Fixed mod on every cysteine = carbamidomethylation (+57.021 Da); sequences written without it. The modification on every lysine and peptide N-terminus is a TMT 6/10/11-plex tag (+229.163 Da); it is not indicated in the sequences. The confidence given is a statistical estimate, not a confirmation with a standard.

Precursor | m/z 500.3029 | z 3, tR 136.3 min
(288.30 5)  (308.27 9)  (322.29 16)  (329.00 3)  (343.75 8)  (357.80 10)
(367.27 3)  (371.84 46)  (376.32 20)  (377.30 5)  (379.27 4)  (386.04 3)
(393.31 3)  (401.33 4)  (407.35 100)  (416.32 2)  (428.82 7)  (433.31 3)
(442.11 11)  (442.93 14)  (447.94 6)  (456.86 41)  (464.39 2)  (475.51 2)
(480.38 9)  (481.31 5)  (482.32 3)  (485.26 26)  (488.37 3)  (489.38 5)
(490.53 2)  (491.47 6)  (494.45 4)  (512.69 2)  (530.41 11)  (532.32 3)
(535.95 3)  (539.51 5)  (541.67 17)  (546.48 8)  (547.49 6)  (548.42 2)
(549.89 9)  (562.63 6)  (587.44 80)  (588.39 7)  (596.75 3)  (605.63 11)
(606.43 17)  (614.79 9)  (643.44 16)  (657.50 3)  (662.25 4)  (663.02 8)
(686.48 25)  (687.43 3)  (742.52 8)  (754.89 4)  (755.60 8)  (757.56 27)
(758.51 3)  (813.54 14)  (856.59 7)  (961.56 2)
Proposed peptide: HLYVAVGELLR
Reliability: 99%
Close rivals: none
Modified residues: only the fixed ones | Molecular formula: C67[13C]4H116N17[15N]O17 | Mass error: -0.1 ppm | Explained intensity: 70% | Bond coverage: 10 of 10 | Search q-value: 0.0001 | Neutral mass: 1497.887 Da | Order taken from the database: none
Fragment matches:
| m/z | ion |
|---|---|
| 288.30 | y2 |
| 322.29 | b3(2+) |
| 343.75 | y6(2+) |
| 367.27 | b1 |
| 371.84 | b4(2+) |
| 379.27 | y7(2+) |
| 401.33 | y3 |
| 407.35 | b5(2+) |
| 428.82 | y8(2+) |
| 456.86 | b6(2+) |
| 480.38 | b2 |
| 485.26 | b7(2+) |
| 530.41 | y4 |
| 549.89 | b8(2+) |
| 587.44 | y5 |
| 588.39 | y5 iso1 |
| 606.43 | b9(2+) |
| 643.44 | b3 |
| 663.02 | b10(2+) |
| 686.48 | y6 |
| 687.43 | y6 iso1 |
| 742.52 | b4 |
| 757.56 | y7 |
| 758.51 | y7 iso1 |
| 813.54 | b5 |
| 856.59 | y8 |

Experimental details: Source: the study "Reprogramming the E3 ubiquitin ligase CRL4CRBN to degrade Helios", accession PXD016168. Taxon: Homo sapiens. Conditions of this sample: run type: fraction series; strain: Jurkat; material: cells; health: T-cell acute lymphoblastic leukemia cell line; time: 4 hours; tmt channels: vehicle (DMSO) x3, ALV1 1 µM, ALV2 1 µM; fraction: 17. Digest: trypsin. The mass spectrometer used was Orbitrap Fusion Lumos, with CID as the fragmentation method. MS2 resolution: low (0.5 m/z tolerance).